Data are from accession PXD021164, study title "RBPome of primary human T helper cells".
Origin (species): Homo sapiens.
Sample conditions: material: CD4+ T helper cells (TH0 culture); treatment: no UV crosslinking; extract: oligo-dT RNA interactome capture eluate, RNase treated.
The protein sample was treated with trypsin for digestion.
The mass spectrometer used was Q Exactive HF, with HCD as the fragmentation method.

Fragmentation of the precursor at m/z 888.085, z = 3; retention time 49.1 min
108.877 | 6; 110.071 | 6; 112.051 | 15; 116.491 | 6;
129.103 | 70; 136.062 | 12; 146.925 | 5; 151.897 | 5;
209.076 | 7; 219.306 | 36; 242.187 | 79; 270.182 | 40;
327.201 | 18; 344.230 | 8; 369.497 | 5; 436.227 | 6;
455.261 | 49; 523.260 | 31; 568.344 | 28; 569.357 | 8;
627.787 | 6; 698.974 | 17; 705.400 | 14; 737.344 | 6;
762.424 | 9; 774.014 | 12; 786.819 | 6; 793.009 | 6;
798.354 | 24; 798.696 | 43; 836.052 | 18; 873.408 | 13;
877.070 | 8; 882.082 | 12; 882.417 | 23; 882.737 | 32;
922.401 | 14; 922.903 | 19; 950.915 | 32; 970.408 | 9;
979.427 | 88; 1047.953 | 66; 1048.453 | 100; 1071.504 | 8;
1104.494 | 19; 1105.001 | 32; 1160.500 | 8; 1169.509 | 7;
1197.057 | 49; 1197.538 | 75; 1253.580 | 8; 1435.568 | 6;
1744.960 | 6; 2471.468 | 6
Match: (cam)-VLGQLHGGPSSC(cam)SATGTNRSDQYGR (confidence 40%) or none of these (confidence 60%)
Measured neutral mass: 2661.233 Da
Fragment ions: 110.071 [immonium H]; 129.103 [a1]; 242.187 [a2]; 270.182 [b2]; 327.201 [b3]; 436.227 [int. GQLH]; 455.261 [b4]; 523.260 [y4]; 568.344 [b5]; 627.787 [y11^2+]; 705.400 [b6]; 762.424 [b7]; 798.354 [y23^3+]; 836.052 [y24^3+]; 882.082 [prec-H2O^3+]; 882.417 [prec-NH3^3+]; 922.401 [y17^2+]; 922.903 [y17^2+ isotope]; 950.915 [y18^2+]; 970.408 [y19-H2O^2+]; 979.427 [y19^2+]; 1047.953 [y20^2+]; 1048.453 [y20^2+ isotope]; 1104.494 [y21^2+]; 1105.001 [y21^2+ isotope]; 1253.580 [y24^2+]